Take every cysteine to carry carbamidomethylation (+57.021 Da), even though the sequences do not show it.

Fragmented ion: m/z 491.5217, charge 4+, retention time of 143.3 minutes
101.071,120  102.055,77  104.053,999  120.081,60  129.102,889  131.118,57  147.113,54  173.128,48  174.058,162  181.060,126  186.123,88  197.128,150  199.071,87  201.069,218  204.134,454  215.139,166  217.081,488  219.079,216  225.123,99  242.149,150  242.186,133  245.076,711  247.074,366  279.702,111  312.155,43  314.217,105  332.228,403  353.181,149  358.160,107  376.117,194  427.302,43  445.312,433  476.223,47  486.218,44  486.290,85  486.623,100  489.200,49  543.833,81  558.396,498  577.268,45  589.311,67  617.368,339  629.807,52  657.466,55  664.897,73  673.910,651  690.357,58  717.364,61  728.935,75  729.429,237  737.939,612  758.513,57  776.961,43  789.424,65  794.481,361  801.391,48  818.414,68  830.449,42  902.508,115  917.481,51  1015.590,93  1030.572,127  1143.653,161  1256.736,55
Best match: MDELQLFRGDTVLLKGK - 99%
Chemical formula: C87H147N23O26S | Monoisotopic mass: 1962.0608 Da | Cleavages seen: 13 of 16 | From protein: Transitional endoplasmic reticulum ATPase (VCP, P55072) | Residues: 46-62 | Protein's organism: Homo sapiens | Measured neutral mass: 1962.058 Da | Residues the ladder does not order: M1-D2, R8-D10
Matched peaks:
104.053: imm. M
129.102: y1-H2O+
245.076: internal-DE
673.910: y12++
737.939: y13++
558.396: y5+
217.081: internal-DT
204.134: y2+
445.312: y4+
332.228: y3+
247.074: b2+
794.481: y14++
617.368: y11++
729.429: y13-NH3++
219.079: a2+
376.117: b3+
242.149: internal-LQ
242.186: internal-LK
101.071: imm. Q
279.702: y5++
358.160: internal-DEL
314.217: y3-H2O+
186.123: y2-H2O+
199.071: internal-DT-H2O
543.833: y10++
102.055: imm. E
728.935: y13-H2O++
120.081: imm. F
758.513: y7+
657.466: y6+
147.113: y1+
489.200: b4+
476.223: internal-FRGD
486.218: internal-DELQ
427.302: y4-H2O+

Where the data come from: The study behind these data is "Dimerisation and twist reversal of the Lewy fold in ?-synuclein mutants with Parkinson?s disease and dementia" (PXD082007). In terms of species, the sample is from Homo sapiens. Sample details: material: brain; extract: sarkosyl-insoluble fraction; method: label-free LC-MS/MS, Q Exactive Plus. Digested with trypsin. Fragmentation by HCD.